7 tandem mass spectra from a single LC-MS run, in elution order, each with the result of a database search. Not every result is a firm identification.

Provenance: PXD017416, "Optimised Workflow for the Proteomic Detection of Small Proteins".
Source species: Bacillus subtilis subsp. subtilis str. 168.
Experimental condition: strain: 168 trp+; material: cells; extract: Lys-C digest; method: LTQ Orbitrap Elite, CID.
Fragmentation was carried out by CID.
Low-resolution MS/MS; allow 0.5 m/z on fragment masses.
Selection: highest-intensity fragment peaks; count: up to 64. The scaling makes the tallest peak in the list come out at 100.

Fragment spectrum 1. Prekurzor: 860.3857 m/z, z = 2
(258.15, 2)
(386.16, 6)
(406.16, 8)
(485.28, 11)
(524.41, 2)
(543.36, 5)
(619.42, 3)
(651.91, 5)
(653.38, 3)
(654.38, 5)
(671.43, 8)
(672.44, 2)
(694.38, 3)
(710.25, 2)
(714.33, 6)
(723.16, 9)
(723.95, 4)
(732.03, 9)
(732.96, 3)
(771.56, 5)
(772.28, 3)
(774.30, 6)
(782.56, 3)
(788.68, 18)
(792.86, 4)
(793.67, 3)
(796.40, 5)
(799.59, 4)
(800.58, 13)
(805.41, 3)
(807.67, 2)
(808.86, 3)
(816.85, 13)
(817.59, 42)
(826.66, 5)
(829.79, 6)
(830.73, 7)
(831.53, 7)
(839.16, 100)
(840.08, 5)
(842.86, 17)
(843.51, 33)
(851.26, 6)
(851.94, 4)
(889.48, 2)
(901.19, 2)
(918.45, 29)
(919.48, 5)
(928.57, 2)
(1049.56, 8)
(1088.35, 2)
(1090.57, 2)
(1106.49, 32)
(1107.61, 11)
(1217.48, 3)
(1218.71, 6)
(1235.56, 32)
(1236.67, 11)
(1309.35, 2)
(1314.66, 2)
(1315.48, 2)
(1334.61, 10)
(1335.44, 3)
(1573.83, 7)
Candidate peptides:
* (+43.01)-TLQVEGMSC(+57.02)QHC(+57.02)VK [high, 85%]
Mass error: +1.7 ppm
Bonds covered: 10 of 13
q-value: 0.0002
Species: Bacillus subtilis
Ions assigned: b2 at 258.15, b3 at 386.16, y3 at 406.16, b4 at 485.28, y4 at 543.36, y12-H2O 2+ at 723.16, y12 2+ at 732.03, y13 2+ at 788.68, b8 at 889.48, y7 at 918.45, y7 isotope at 919.48, y9-H2O at 1088.35, y9 at 1106.49, y9 isotope at 1107.61, y10-H2O at 1217.48, y10 at 1235.56, y10 isotope at 1236.67, b11 at 1314.66, y11 at 1334.61, y11 isotope at 1335.44, b13 at 1573.83

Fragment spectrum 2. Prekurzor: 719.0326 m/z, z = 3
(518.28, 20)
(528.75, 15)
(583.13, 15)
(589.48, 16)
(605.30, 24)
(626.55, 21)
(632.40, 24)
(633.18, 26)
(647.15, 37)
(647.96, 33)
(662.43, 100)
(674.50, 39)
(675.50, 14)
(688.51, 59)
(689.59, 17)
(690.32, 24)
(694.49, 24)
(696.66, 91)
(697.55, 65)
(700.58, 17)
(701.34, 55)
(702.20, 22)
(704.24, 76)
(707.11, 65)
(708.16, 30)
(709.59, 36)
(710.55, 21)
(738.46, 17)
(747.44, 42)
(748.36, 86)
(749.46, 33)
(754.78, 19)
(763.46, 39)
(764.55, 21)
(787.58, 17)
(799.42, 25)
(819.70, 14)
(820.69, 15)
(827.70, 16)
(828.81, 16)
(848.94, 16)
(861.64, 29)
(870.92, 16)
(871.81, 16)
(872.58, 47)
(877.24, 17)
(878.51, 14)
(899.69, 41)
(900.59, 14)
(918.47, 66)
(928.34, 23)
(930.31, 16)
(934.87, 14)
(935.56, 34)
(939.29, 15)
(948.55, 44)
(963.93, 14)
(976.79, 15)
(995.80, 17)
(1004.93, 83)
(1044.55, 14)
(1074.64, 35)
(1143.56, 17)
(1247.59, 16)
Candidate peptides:
* (+57.02)-KSELFPLSDYGLTEEEIK [low, 55%]
Ions assigned: y4 at 518.28, y5 at 647.15, b5 at 662.43, b12 2+ at 704.24, y13 2+ at 747.44, y6 at 748.36, y6 isotope at 749.46, b14 2+ at 819.70, y7 at 861.64, b7 at 872.58, y8 at 918.47, b16 2+ at 948.55, b17 2+ at 1004.93, b9 at 1074.64

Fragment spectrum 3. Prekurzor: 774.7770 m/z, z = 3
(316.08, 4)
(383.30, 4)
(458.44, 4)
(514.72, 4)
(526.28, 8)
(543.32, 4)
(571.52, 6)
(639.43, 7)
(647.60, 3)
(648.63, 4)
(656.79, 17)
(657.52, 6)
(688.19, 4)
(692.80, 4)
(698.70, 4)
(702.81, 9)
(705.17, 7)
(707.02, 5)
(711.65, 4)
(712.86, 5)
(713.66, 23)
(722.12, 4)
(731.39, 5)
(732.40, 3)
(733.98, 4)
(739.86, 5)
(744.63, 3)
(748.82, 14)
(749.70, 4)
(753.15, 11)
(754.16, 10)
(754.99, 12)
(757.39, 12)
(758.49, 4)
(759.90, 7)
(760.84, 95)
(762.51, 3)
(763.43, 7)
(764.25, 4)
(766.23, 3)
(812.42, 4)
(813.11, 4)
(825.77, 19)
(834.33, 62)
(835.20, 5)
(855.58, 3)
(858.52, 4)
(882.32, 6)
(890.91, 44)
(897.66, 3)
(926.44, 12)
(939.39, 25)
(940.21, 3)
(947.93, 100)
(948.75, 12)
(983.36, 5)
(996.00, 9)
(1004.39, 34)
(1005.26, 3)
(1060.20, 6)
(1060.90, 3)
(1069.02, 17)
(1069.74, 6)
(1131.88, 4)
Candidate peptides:
* ADELNLQILK(+43.01)LINERGNVVK [high, 85%]
Mass error: +1.1 ppm
Bonds covered: 8 of 19
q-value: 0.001
Species: Bacillus subtilis
Ions assigned: b3 at 316.08, b5 at 543.32, y10 2+ at 571.52, y11 2+ at 656.79, y12 2+ at 713.66, b14 2+ or y14-NH3 2+ at 825.77, y14 2+ at 834.33, y15 2+ at 890.91, y16 2+ at 947.93, y17 2+ at 1004.39, y18 2+ at 1069.02

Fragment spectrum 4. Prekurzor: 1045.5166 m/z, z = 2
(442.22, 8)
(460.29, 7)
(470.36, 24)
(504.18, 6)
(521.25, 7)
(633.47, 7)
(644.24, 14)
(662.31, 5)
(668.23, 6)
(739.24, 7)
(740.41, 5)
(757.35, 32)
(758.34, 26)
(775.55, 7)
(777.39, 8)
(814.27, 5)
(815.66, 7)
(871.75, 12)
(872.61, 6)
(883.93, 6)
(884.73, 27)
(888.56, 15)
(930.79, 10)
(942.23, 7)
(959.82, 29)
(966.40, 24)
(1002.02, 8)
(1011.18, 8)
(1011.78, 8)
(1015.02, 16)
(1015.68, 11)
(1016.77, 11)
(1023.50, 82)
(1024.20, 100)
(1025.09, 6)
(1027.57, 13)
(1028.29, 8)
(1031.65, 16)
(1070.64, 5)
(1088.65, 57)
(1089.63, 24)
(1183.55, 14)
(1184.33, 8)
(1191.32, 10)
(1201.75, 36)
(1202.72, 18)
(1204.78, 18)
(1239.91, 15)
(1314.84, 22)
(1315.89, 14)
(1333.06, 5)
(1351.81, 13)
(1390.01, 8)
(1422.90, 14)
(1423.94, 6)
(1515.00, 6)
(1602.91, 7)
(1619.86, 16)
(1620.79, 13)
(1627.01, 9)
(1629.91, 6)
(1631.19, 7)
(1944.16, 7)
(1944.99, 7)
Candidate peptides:
* (+43.01)-EYQGFAFGMGVERIAMLK [very low, 35%]
Ions assigned: b4-NH3 at 504.18, b4 at 521.25, b5 at 668.23, b6 at 739.24, y15 2+ at 814.27, y8 or y17 2+ at 959.82, y9 at 1016.77, y11 at 1204.78, y12 at 1351.81, y13 at 1422.90, y13 isotope at 1423.94, y15 at 1627.01, b17 at 1944.16, b17 isotope at 1944.99

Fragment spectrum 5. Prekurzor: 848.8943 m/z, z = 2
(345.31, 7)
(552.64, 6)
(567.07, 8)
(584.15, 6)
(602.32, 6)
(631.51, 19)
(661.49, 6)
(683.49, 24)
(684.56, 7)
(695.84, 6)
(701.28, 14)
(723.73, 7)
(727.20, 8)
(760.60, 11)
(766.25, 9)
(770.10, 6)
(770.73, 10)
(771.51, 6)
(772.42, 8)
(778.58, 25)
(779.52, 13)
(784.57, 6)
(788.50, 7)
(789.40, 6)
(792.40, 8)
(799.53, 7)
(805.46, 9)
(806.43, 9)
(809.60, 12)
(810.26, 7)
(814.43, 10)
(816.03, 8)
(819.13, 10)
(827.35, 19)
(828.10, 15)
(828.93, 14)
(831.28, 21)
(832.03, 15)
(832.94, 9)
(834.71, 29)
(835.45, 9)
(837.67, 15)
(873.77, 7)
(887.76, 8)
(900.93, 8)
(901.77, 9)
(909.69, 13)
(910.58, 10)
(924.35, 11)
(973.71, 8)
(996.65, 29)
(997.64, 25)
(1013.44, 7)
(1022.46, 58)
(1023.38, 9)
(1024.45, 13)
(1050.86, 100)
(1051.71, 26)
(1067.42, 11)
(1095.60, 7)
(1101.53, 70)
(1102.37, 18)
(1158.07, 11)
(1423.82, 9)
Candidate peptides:
* (+43.01)-NVEDTVSMFGDIAGAK [very low, 35%]
Ions assigned: b5 at 602.32, y7 at 631.51, b6-H2O at 683.49, y8-H2O or a7 at 760.60, y15 2+ at 770.73, y8 at 778.58, y8 isotope at 779.52, b7 at 788.50, y9 at 909.69, y9 isotope at 910.58, y10 at 996.65, y14-NH3 at 1423.82

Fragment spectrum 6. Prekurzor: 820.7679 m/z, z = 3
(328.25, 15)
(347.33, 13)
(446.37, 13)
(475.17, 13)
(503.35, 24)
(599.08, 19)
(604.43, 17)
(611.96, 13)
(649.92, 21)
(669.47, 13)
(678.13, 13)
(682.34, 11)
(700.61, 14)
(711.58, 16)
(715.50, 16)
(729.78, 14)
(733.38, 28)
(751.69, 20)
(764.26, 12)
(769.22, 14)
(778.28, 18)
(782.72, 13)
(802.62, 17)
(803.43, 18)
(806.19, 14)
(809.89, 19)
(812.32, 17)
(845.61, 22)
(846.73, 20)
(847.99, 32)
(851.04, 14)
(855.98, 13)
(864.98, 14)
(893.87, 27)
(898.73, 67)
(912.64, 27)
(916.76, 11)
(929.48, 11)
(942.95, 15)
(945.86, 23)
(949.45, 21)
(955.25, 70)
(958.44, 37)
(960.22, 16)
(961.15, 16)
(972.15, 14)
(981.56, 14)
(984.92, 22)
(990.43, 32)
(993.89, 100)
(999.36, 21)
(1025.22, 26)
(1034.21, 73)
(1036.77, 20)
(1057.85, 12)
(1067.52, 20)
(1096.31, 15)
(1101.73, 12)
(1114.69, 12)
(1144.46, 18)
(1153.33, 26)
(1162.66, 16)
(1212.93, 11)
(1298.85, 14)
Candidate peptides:
* (+43.01)-LNGFAEGTEVTPELLLETGVISK [moderate, 80%]
Ions assigned: b3 at 328.25, y3 at 347.33, y4 at 446.37, b4 at 475.17, y5 at 503.35, y6 at 604.43, y12 2+ at 649.92, y13 2+ at 700.61, y7 at 733.38, b14 2+ at 751.69, y17 2+ at 893.87, y18 2+ at 958.44, y19 2+ at 993.89, b20 2+ at 1057.85, y20 2+ at 1067.52, b11 at 1162.66, y12 at 1298.85

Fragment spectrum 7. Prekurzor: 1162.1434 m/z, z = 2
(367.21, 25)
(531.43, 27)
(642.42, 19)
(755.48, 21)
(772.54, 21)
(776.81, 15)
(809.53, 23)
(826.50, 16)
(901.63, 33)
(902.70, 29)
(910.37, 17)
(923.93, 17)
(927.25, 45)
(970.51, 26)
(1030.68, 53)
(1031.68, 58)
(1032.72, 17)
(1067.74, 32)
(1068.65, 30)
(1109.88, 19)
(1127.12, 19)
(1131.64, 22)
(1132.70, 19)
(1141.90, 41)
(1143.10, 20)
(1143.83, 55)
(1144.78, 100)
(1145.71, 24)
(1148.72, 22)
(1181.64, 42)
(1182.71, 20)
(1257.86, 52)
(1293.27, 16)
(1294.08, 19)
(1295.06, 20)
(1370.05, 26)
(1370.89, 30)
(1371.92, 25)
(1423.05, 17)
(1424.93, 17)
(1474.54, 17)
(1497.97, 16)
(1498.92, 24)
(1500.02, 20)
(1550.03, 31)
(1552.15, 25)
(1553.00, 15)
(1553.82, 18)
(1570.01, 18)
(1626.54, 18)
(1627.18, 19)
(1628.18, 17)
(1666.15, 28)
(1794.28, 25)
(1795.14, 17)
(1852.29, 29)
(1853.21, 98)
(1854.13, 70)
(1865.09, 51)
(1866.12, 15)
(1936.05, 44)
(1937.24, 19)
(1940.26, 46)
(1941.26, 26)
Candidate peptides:
* (+57.02)-ITLSPEGAQLLLEEIQAALKE [moderate, 70%]
Ions assigned: y5 at 531.43, y6-NH3 at 642.42, b7 at 755.48, y7 at 772.54, b8-NH3 at 809.53, b8 at 826.50, y8 at 901.63, y18 2+ at 970.51, y9 at 1030.68, b10 at 1067.74, y10 at 1143.83, y12 at 1370.05, b13 at 1423.05, y13 at 1497.97, y17 at 1852.29